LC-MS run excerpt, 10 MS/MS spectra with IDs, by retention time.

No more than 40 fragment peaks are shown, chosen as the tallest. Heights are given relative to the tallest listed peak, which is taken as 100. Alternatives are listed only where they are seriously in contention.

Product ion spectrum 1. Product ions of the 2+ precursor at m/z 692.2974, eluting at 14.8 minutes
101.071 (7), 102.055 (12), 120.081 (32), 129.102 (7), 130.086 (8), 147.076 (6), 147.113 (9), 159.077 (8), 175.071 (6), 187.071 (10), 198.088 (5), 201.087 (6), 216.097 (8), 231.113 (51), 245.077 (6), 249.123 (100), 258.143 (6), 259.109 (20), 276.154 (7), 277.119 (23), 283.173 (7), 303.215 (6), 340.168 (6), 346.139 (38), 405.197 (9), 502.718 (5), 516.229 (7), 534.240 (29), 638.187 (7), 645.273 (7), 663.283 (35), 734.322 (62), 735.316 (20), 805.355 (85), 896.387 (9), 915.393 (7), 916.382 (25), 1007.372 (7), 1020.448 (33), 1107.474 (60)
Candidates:
#1 EFSSQAAEEEEK: 0.99
Backbone bonds with an ion: 9 of 11
Annotation: 101.071 -> immonium Q; 102.055 -> a1; 120.081 -> immonium F; 129.102 -> y1-18; 130.086 -> y1-17; 147.076 -> internal SS-28; 147.113 -> y1; 175.071 -> internal SS; 198.088 -> internal SQ-18; 201.087 -> internal AE; 216.097 -> internal SQ; 249.123 -> a2; 258.143 -> y2-18; 259.109 -> b2-18; 276.154 -> y2; 277.119 -> b2; 346.139 -> b3-18; 405.197 -> y3; 516.229 -> y4-18; 534.240 -> y4; 645.273 -> y5-18; 663.283 -> y5; 734.322 -> y6; 805.355 -> y7; 916.382 -> y8-17; 1020.448 -> y9; 1107.474 -> y10

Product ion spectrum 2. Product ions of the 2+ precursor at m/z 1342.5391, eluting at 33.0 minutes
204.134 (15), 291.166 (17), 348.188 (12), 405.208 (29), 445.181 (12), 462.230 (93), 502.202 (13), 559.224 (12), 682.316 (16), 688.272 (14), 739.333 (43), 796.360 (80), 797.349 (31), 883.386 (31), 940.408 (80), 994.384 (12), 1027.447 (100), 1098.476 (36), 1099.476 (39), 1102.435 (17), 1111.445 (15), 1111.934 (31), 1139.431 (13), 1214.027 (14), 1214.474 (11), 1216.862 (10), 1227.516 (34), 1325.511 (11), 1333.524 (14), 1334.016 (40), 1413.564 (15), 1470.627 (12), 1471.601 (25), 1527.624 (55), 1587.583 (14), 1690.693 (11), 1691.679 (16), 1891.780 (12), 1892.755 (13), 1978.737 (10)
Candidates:
#1 GGGSGFGGESGGSYGGGEEASGSGGGYGGGSGK: 0.99
Backbone bonds with an ion: 19 of 32
Annotation: 204.134 -> y2; 291.166 -> y3; 348.188 -> y4; 405.208 -> y5; 445.181 -> b6-18; 462.230 -> y6; 502.202 -> b7-18; 559.224 -> b8-18; 682.316 -> y8; 688.272 -> b9-18; 739.333 -> y9; 796.360 -> y10; 883.386 -> y11; 940.408 -> y12; 994.384 -> b13; 1027.447 -> y13; 1098.476 -> y14; 1099.476 -> y14 isotope; 1102.435 -> y27-18^2+; 1111.445 -> y27^2+; 1139.431 -> b14-18; 1214.474 -> b15; 1227.516 -> y15; 1333.524 -> p-18^2+; 1334.016 -> p-17^2+; 1413.564 -> y17; 1470.627 -> y18; 1527.624 -> y19; 1690.693 -> y20; 1891.780 -> y23

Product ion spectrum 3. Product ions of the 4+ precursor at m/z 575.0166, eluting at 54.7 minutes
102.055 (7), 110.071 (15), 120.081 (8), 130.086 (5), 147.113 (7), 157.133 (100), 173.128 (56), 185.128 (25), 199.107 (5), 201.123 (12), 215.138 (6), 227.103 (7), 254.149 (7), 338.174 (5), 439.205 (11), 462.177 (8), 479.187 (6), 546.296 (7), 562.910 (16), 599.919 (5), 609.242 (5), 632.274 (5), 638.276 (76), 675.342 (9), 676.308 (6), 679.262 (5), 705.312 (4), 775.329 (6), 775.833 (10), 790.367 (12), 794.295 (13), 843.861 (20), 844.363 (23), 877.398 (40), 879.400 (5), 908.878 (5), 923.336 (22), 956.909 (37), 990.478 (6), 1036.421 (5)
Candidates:
#1 AISIPEHDEADEISDENREK: 0.99
Backbone bonds with an ion: 10 of 19
Annotation: 102.055 -> immonium E; 110.071 -> immonium H; 130.086 -> y1-17; 147.113 -> y1; 157.133 -> a2; 173.128 -> internal IS-28; 185.128 -> b2; 199.107 -> internal PE-28; 201.123 -> internal IS; 227.103 -> internal PE; 254.149 -> b3-18; 338.174 -> y5^2+; 439.205 -> y7^2+; 479.187 -> internal PEHD; 546.296 -> y4; 562.910 -> y14^3+; 638.276 -> y16^3+; 675.342 -> y5; 679.262 -> internal PEHDEA; 775.329 -> y13^2+; 775.833 -> y13^2+ isotope; 790.367 -> y6; 843.861 -> y14^2+; 844.363 -> y14^2+ isotope; 877.398 -> y7; 956.909 -> y16^2+; 990.478 -> y8

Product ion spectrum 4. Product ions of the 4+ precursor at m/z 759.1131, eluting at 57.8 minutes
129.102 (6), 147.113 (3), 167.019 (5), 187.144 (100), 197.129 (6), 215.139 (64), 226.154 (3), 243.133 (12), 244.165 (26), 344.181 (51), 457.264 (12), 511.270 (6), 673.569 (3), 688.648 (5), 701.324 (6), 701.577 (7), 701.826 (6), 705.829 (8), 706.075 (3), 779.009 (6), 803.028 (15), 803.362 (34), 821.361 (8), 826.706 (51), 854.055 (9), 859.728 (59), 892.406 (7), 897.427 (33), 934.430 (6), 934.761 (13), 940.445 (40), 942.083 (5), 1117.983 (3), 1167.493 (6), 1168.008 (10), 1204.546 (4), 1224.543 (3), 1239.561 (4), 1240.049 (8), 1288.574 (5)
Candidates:
#1 TLEIVAESEHEERPAGQGRDEPNMNPK: 0.90
Backbone bonds with an ion: 7 of 26
Annotation: 129.102 -> y1-18; 147.113 -> y1; 187.144 -> a2; 197.129 -> b2-18; 215.139 -> b2; 226.154 -> y2-18; 243.133 -> internal LE; 244.165 -> y2; 344.181 -> b3; 457.264 -> b4; 803.028 -> y21^3+; 803.362 -> y21^3+ isotope; 826.706 -> y22^3+; 859.728 -> y23^3+; 897.427 -> y24^3+; 940.445 -> y25^3+; 1239.561 -> y22^2+

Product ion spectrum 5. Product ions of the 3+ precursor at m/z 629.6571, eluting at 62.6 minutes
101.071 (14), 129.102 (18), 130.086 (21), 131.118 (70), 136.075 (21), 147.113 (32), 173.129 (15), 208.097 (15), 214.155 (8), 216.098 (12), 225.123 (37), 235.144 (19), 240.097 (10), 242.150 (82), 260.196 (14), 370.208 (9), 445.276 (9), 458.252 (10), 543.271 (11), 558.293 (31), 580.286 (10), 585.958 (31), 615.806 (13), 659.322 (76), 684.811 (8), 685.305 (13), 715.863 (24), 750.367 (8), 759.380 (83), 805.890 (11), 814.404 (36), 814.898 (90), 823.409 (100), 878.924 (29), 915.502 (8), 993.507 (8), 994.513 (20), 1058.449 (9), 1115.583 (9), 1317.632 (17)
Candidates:
#1 LQQSISDAEQRGENALK: 0.99
Backbone bonds with an ion: 10 of 16
Annotation: 101.071 -> immonium Q; 129.102 -> y1-18; 130.086 -> y1-17; 147.113 -> y1; 214.155 -> a2; 216.098 -> internal QS; 225.123 -> b2-17; 242.150 -> b2; 260.196 -> y2; 370.208 -> b3; 445.276 -> y4; 458.252 -> y8^2+; 558.293 -> y10^2+; 615.806 -> y11^2+; 659.322 -> y12^2+; 715.863 -> y13^2+; 750.367 -> y14-18^2+; 759.380 -> y14^2+; 814.404 -> y15-18^2+; 814.898 -> y15-17^2+; 823.409 -> y15^2+; 878.924 -> y16-17^2+; 915.502 -> y8; 1115.583 -> y10; 1317.632 -> y12

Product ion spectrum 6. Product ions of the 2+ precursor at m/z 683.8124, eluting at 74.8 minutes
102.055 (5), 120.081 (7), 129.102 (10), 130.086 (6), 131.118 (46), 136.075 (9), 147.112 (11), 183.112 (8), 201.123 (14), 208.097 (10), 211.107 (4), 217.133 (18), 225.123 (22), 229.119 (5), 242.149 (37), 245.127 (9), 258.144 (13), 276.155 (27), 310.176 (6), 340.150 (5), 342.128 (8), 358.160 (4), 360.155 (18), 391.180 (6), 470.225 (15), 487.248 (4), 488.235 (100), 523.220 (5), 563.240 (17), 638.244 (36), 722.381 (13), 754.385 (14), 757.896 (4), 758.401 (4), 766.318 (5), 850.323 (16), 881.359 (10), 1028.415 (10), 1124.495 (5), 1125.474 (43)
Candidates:
#1 LQPFDYDPN(+0.98)EK: 0.99
Backbone bonds with an ion: 8 of 10
Annotation: 102.055 -> immonium E; 120.081 -> immonium F; 129.102 -> y1-18; 130.086 -> y1-17; 136.075 -> immonium Y; 147.112 -> y1; 217.133 -> internal PF-28; 225.123 -> b2-17; 242.149 -> b2; 245.127 -> internal PF; 258.144 -> y2-18; 276.155 -> y2; 342.128 -> internal PN(+0.98)E; 360.155 -> internal PFD; 391.180 -> y3; 470.225 -> y4-18; 488.235 -> y4; 523.220 -> internal PFDY; 563.240 -> y9^2+; 638.244 -> internal PFDYD; 766.318 -> y6; 881.359 -> y7; 1028.415 -> y8; 1125.474 -> y9

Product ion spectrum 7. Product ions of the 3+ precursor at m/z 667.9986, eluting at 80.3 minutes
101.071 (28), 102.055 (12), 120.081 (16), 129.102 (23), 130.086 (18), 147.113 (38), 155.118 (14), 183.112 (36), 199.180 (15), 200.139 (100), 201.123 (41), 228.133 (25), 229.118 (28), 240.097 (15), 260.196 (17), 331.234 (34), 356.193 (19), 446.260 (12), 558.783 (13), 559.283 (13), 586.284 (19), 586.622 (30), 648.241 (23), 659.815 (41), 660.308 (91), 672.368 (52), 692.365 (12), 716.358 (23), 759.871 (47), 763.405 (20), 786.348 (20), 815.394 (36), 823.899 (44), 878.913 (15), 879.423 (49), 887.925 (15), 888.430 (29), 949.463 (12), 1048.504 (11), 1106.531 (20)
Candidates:
#1 NLQQSISDAEQRGEN(+0.98)ALK: 0.95
Backbone bonds with an ion: 10 of 17
Annotation: 101.071 -> immonium Q; 102.055 -> immonium E; 129.102 -> y1-18; 130.086 -> y1-17; 147.113 -> y1; 183.112 -> internal SI-18; 200.139 -> a2; 201.123 -> internal SI; 228.133 -> b2; 260.196 -> y2; 331.234 -> y3; 356.193 -> b3; 446.260 -> y4; 558.783 -> y10^2+; 559.283 -> y10^2+ isotope; 659.815 -> y12^2+; 716.358 -> y13^2+; 759.871 -> y14^2+; 815.394 -> y15-17^2+; 823.899 -> y15^2+; 878.913 -> y16-18^2+; 879.423 -> y16-17^2+; 887.925 -> y16^2+; 888.430 -> y16^2+ isotope

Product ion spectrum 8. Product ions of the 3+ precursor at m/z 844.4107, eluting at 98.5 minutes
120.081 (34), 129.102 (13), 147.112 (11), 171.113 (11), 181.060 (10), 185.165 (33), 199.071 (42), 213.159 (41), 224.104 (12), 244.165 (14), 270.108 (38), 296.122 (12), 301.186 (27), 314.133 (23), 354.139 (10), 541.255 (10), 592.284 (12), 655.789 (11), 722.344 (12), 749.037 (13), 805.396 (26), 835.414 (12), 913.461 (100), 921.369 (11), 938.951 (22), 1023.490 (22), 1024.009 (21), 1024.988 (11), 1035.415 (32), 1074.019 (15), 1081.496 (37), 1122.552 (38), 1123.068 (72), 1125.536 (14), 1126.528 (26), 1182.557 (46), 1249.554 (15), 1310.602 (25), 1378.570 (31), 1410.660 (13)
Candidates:
#1 ESAPTGITDHIVQGPDPNLEESPK: 0.90
Backbone bonds with an ion: 9 of 23
Annotation: 129.102 -> y1-18; 147.112 -> y1; 199.071 -> b2-18; 244.165 -> y2; 270.108 -> b3-18; 296.122 -> internal ESP-18; 314.133 -> internal ESP; 354.139 -> internal TDH; 913.461 -> y8; 1023.490 -> y19^2+; 1074.019 -> y20^2+; 1122.552 -> b11; 1125.536 -> y10; 1182.557 -> y11; 1310.602 -> y12

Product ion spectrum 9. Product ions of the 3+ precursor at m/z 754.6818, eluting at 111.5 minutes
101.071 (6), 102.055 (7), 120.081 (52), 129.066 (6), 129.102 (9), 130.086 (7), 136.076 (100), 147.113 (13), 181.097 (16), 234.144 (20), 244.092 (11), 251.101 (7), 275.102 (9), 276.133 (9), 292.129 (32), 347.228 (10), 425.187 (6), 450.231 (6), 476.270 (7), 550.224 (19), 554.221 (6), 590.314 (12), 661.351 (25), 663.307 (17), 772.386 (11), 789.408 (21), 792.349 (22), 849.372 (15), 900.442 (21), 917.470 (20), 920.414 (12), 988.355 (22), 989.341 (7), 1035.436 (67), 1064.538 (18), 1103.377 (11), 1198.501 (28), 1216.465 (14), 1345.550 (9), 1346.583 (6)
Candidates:
#1 RYDDIEGAN(+0.98)YFQQANELSK: 0.99
Backbone bonds with an ion: 15 of 18
Annotation: 101.071 -> immonium Q; 102.055 -> immonium E; 120.081 -> immonium F; 129.066 -> internal GA; 129.102 -> y1-18; 130.086 -> y1-17; 136.076 -> immonium Y; 147.113 -> y1; 234.144 -> y2; 244.092 -> internal NE; 276.133 -> internal FQ; 347.228 -> y3; 425.187 -> b7^2+; 450.231 -> y8-18^2+; 476.270 -> y4; 550.224 -> b4; 554.221 -> internal N(+0.98)YFQ; 590.314 -> y5; 661.351 -> y6; 663.307 -> b5; 772.386 -> y7-17; 789.408 -> y7; 792.349 -> b6; 849.372 -> b7; 900.442 -> y8-17; 917.470 -> y8; 920.414 -> b8; 1035.436 -> b9; 1064.538 -> y9; 1198.501 -> b10

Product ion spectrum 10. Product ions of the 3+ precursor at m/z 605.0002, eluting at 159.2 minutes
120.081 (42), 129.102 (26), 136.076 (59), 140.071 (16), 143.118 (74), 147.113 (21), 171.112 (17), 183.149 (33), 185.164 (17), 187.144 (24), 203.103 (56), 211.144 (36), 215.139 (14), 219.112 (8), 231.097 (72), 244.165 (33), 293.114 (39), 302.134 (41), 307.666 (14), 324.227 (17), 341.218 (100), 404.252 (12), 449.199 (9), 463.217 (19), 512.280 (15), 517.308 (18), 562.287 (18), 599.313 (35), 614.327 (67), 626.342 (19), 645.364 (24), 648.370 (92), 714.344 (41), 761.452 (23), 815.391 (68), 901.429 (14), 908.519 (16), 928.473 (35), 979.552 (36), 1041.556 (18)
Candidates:
#1 GIYEVPIIITDSGNPPK: 0.90
Backbone bonds with an ion: 12 of 16
Annotation: 129.102 -> y1-18; 136.076 -> immonium Y; 143.118 -> a2; 147.113 -> y1; 171.112 -> b2; 183.149 -> internal PI-28; 187.144 -> internal IT-28; 211.144 -> internal PI; 215.139 -> internal IT; 244.165 -> y2; 293.114 -> internal YE; 324.227 -> internal PII; 341.218 -> y3; 463.217 -> b4; 512.280 -> y5; 562.287 -> b5; 599.313 -> y6; 626.342 -> y12^2+; 714.344 -> y7; 815.391 -> y8; 928.473 -> y9; 1041.556 -> y10

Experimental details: Organism: Homo sapiens. The sample: method: Q Exactive, LC-MS/MS. Frag. method: HCD.